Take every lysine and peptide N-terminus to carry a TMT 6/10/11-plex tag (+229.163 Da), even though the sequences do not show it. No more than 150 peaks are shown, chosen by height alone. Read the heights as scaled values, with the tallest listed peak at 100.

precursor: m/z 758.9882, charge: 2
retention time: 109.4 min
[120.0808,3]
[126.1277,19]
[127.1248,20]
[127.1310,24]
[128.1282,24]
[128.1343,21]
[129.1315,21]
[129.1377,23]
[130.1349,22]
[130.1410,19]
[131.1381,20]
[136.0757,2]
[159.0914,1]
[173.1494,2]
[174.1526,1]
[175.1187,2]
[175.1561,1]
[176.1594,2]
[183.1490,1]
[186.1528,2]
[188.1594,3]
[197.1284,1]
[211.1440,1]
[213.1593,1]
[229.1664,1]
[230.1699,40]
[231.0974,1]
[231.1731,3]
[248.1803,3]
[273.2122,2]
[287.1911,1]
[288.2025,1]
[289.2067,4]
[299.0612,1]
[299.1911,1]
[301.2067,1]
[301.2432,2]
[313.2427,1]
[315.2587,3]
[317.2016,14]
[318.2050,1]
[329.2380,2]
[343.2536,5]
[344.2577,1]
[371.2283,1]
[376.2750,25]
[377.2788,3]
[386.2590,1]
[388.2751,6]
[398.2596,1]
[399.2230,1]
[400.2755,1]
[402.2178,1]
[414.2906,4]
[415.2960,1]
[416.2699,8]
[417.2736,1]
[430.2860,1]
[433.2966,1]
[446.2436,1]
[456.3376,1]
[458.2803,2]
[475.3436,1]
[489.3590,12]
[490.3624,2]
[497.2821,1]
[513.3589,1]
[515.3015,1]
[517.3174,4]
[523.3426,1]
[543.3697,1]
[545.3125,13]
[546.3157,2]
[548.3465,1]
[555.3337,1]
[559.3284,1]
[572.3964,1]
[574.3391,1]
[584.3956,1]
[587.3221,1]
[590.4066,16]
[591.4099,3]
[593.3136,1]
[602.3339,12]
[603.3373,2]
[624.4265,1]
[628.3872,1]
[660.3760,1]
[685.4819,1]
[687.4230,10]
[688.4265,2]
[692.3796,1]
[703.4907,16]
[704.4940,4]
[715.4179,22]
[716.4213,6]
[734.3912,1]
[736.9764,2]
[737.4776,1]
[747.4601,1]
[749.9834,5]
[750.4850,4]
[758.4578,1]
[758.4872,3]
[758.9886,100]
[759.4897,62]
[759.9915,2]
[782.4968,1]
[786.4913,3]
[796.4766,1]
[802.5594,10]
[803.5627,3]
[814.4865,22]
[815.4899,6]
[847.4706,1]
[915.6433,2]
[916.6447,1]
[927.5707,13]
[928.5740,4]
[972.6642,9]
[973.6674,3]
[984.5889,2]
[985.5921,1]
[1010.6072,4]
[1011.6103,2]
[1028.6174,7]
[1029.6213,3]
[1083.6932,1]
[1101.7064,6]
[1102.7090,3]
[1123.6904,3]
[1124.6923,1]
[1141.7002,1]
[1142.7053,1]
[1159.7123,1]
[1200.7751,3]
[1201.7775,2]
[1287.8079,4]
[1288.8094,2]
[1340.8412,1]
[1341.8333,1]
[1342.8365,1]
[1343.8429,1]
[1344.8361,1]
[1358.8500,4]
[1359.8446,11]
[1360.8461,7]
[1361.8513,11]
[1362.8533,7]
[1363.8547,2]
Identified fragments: 126.1277 reporter | 127.1248 reporter | 127.1310 reporter | 128.1282 reporter | 128.1343 reporter | 129.1315 reporter | 129.1377 reporter | 130.1349 reporter | 130.1410 reporter | 131.1381 reporter | 213.1593 internal-LV | 230.1699 cleaved tag | 231.1731 cleaved tag isotope | 289.2067 a1 | 317.2016 b1 | 318.2050 b1 isotope | 376.2750 y1 | 377.2788 y1 isotope | 388.2751 a2 | 398.2596 b2-H2O | 399.2230 internal-VEGL | 416.2699 b2 | 417.2736 b2 isotope | 489.3590 y2 | 490.3624 y2 isotope | 517.3174 a3 | 545.3125 b3 | 546.3157 b3 isotope | 572.3964 y3-H2O | 574.3391 a4 | 590.4066 y3 | 591.4099 y3 isotope | 602.3339 b4 | 603.3373 b4 isotope | 685.4819 y4-H2O | 687.4230 a5 | 688.4265 a5 isotope | 703.4907 y4 | 704.4940 y4 isotope | 715.4179 b5 | 716.4213 b5 isotope | 749.9834 p-H2O++ | 750.4850 p-H2O++ isotope | 758.9886 p++ | 759.4897 p++ isotope | 759.9915 p++ 2nd isotope | 786.4913 a6 | 796.4766 b6-H2O | 802.5594 y5 | 803.5627 y5 isotope | 814.4865 b6 | 815.4899 b6 isotope | 915.6433 y6 | 916.6447 y6 isotope | 927.5707 b7 | 928.5740 b7 isotope | 972.6642 y7 | 973.6674 y7 isotope | 1010.6072 b8-H2O | 1011.6103 b8-H2O isotope | 1028.6174 b8 | 1029.6213 b8 isotope | 1083.6932 y8-H2O | 1101.7064 y8 | 1102.7090 y8 isotope | 1123.6904 b9-H2O | 1124.6923 b9-H2O isotope | 1141.7002 b9 | 1142.7053 b9 isotope | 1200.7751 y9 | 1201.7775 y9 isotope
Best candidate: SVEGLVLTLK
Posterior probability: 99%
Modified residues: only the fixed ones
Calculated mass: 1515.9642 Da
Protein: Protein movement modulator (Motor, Q9W5A5)
Location: 133-142
Organism: Drosophila melanogaster
Residues the ladder does not order: none

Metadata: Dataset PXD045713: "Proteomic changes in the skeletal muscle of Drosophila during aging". Source species: Drosophila melanogaster. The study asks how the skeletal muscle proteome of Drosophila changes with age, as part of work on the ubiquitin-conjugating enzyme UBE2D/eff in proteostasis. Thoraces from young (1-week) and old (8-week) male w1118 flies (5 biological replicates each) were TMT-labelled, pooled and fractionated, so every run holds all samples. The sample: run type: fraction series; strain: w1118; material: thorax (skeletal muscle), male; mixed conditions: age 1 week and 8 weeks; fraction: 6. Protease: trypsin. Spectra from Orbitrap Fusion, fragmentation method HCD.